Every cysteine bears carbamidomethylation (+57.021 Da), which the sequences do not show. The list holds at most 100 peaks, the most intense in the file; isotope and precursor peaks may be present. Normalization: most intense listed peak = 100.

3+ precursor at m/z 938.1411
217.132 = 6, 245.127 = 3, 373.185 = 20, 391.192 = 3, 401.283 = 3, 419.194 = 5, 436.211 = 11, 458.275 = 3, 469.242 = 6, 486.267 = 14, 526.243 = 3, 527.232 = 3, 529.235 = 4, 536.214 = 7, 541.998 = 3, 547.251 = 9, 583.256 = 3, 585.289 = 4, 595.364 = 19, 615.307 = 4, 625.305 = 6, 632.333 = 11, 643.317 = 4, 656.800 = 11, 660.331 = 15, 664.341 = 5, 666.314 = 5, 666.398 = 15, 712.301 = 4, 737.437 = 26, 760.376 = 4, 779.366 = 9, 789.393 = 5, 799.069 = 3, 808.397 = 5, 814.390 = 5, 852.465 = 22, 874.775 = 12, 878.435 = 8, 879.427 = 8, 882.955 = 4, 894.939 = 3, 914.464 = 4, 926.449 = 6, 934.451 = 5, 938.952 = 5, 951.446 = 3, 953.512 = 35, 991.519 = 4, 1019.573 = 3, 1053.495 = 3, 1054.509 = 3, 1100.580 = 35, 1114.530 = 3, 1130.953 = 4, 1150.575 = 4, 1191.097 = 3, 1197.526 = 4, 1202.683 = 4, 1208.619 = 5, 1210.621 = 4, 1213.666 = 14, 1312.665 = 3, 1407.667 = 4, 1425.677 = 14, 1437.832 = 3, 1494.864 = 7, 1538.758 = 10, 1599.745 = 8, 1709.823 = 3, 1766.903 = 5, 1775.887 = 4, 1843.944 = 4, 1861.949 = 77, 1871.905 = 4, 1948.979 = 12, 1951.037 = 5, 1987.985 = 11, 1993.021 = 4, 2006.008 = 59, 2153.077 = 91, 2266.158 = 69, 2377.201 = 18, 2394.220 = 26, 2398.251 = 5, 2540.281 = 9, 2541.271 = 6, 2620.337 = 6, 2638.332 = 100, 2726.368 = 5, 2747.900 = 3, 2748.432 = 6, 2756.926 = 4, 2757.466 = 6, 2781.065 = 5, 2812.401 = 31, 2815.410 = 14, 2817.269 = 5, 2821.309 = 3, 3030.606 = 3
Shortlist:
* SSPFQLFGSPHGEDLLFTDAAHGLLR (99%)
Molecular formula: C128H190N34O38
Theoretical neutral mass: 2811.3980 Da
Share of listed intensity explained: 68%
Bonds covered: 16 of 25
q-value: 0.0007
Organism: Mus musculus
Peak assignments:
| m/z | ion |
|---|---|
| 2638.332 | b25 |
| 2153.077 | y20 |
| 1861.949 | y17 |
| 2266.158 | y21 |
| 2006.008 | y19 |
| 1100.580 | y10 |
| 953.512 | y9 |
| 2812.401 | p |
| 737.437 | y7 |
| 2394.220 | y22 |
| 852.465 | y8 |
| 373.185 | int. PFQ |
| 595.364 | y5 |
| 2377.201 | y22-NH3 |
| 666.398 | y6 |
| 660.331 | b6 |
| 486.267 | int. PFQL |
| 1213.666 | y11 |
| 1948.979 | y18 |
| 1987.985 | y19-H2O |
| 547.251 | b5 |
| 1599.745 | b15 |
| 2620.337 | y24-H2O |
| 217.132 | int. PF-CO |
| 419.194 | b4 |
| 789.393 | b7-H2O |
| 529.235 | b5-H2O |
| 1843.944 | y17-H2O |
| 882.955 | y16++ |
| 643.317 | b6-NH3 |
| 951.446 | b9 |
| 401.283 | y3 |
| 245.127 | int. PF |

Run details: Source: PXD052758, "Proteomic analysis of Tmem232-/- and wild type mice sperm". Sample organism: Mus musculus. Conditions of this sample: material: sperm from caudal epididymis; time: 8 weeks old; multiplexed genotypes: Tmem232 knockout and wild type. For digestion, trypsin was used. Measured on timsTOF Pro. Fragment m/z values are singly charged equivalents where a charge could be assigned, and as recorded otherwise.